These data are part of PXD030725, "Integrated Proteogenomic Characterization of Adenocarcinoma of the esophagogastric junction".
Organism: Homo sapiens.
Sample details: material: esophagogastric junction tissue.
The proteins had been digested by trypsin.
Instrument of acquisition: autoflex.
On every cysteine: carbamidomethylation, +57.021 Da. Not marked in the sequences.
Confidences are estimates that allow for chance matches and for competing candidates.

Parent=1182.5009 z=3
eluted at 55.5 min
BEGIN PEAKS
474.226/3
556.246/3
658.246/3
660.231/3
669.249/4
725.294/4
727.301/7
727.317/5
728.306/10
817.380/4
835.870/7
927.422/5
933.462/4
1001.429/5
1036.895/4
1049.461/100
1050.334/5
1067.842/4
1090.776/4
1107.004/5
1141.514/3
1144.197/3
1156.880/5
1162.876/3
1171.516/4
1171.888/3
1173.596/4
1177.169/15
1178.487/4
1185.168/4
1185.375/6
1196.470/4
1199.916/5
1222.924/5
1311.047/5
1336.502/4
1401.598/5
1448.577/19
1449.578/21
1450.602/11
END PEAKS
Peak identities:
mz,ion
727.301,y6
835.870,y15++
927.422,y8
1049.461,y19++
1141.514,y21++
1448.577,b13
1449.578,b13 iso1
What it could be:
- TGACQDVDECQAIPGLCQGGNCINTVGSFECK	tentative, 60%